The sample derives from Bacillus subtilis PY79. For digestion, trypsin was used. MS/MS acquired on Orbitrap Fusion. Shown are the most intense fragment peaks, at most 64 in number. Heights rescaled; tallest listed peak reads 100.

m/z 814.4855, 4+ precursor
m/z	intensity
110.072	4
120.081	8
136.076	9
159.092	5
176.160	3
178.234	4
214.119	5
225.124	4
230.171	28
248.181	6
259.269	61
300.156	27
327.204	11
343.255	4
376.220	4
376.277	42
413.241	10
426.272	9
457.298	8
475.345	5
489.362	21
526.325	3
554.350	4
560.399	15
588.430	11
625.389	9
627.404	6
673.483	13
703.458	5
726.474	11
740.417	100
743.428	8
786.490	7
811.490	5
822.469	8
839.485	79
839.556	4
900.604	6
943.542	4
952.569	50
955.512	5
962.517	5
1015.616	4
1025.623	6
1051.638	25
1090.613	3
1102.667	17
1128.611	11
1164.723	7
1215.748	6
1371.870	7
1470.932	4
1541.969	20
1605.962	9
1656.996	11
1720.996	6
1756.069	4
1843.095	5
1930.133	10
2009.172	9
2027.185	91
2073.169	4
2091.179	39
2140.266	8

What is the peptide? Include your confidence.
[+229.1629]-IGGPADVLVIPSSVDAVK[+229.1629]DIM[+15.9949]DVIK[+229.1629] - 90%

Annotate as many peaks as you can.
* 230.171 = intact tag
* 343.255 = b1
* 376.277 = y1
* 457.298 = b3
* 489.362 = y2
* 554.350 = b4
* 588.430 = y3
* 625.389 = b5
* 703.458 = y4
* 740.417 = b6
* 786.490 = y5-64
* 811.490 = a7
* 839.485 = b7
* 952.569 = b8
* 1051.638 = b9
* 1164.723 = b10
* 1371.870 = y8-64
* 1470.932 = y9-64
* 1541.969 = y10-64
* 1605.962 = y10
* 1656.996 = y11-64
* 1756.069 = y12-64
* 1843.095 = y13-64
* 1930.133 = y14-64
* 2027.185 = y15-64
* 2073.169 = y15-18
* 2091.179 = y15
* 2140.266 = y16-64

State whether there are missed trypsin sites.
No cut occurred after K18, so the count is 1.

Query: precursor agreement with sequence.
Theory gives m/z 814.4777; the error is then +9.6 ppm.